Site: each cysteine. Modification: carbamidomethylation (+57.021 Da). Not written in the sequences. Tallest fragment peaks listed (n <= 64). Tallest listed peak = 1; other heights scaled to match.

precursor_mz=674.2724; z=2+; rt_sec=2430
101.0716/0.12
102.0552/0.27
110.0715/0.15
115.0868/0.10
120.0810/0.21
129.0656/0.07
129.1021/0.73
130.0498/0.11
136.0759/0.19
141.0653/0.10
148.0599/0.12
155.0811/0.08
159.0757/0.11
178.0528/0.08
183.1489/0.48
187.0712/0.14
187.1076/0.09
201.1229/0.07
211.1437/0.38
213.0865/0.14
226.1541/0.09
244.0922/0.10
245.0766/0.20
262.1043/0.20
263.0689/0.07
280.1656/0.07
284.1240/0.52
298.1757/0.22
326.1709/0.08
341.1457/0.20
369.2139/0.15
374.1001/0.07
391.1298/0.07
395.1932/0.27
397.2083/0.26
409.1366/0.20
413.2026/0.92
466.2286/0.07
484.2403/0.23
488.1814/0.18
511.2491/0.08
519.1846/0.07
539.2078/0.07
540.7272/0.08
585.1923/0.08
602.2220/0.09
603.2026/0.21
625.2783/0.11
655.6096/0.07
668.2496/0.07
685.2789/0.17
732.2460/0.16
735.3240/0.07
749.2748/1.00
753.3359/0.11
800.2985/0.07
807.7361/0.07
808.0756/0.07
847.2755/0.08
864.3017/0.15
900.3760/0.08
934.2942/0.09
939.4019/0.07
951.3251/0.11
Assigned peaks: 148.0599 [y1] | 262.1043 [y2] | 409.1366 [y3] | 749.2748 [y6] | 864.3017 [y7] | 951.3251 [y8] | 187.0712 [b2] | 284.1240 [b3] | 397.2083 [b4] | 484.2403 [b5] | 939.4019 [b9] | 130.0498 [y1-18] | 244.0922 [y2-18] | 245.0766 [y2-17] | 391.1298 [y3-18] | 519.1846 [y4-18] | 685.2789 [y6-64] | 732.2460 [y6-17] | 800.2985 [y7-64] | 847.2755 [y7-17] | 934.2942 [y8-17] | 466.2286 [b5-18] | 159.0757 [a2] | 369.2139 [a4] | 280.1656 [internal PLS-18] | 298.1757 [internal PLS] | 326.1709 [internal DPL] | 341.1457 [internal PDQ] | 413.2026 [internal DPLS] | 488.1814 [internal PDQM(ox)] | 602.2220 [internal PDQM(ox)N] | 625.2783 [internal PLSDPD] | 101.0716 [immonium Q] | 102.0552 [immonium E]
Peptide: ADPLSDPDQM(ox)NE [confident]
Mods: oxidation on M10
Precursor error: +0.5 ppm
Intensity explained: 60%
Neutral mass: 1346.530 Da

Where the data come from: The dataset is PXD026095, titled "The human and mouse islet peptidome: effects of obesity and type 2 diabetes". Organisms in this study: Homo sapiens and Mus musculus. Enzyme: none (no digestion step). Measurements were performed with Q Exactive as the instrument.